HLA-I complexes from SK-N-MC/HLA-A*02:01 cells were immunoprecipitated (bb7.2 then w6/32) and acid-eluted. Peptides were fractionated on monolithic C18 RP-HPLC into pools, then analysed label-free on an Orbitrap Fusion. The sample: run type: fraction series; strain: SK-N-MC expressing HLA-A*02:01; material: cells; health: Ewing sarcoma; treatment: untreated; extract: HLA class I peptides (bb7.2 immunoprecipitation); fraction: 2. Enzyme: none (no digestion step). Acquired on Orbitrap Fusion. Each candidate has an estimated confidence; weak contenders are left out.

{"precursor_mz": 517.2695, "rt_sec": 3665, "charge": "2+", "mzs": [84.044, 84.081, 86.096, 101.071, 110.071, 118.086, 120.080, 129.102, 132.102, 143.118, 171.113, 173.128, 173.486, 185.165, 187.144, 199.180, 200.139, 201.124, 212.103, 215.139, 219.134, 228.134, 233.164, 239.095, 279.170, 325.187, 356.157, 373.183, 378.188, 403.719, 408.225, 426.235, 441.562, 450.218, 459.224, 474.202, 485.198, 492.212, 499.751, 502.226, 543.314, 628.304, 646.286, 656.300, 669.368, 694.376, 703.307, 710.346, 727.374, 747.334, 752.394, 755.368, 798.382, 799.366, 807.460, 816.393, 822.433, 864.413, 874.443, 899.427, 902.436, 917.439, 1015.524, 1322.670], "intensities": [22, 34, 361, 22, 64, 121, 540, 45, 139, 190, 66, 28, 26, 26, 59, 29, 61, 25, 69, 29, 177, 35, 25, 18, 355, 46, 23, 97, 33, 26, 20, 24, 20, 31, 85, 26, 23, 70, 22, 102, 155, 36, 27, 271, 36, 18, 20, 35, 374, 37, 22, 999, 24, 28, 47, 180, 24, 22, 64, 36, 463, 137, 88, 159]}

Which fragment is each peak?
132.102 (y1 +I); 279.170 (y2 +F); 373.183 (b3 +RTD); 502.226 (b4 +E); 656.300 (b6 +PG); 755.368 (b7 +V); 378.188 (b7++); 902.436 (b8 +F); 356.157 (b3-NH3); 485.198 (b4-NH3); 628.304 (a6); 727.374 (a7); 874.443 (a8); 84.044 (imm E-H2O); 86.096 (imm L/I); 120.080 (imm F)

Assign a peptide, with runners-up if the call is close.
#1 RTDEPGVFI, probability 0.99
Probable second peptide in the scan: GISSM(+15.99)PNITV (2+), giving 118.086 (y1); 171.113 (b2); 219.134 (y2); 492.212 (b5); 543.314 (y5); 703.307 (b7); 816.393 (b8); 864.413 (y8); 917.439 (b9)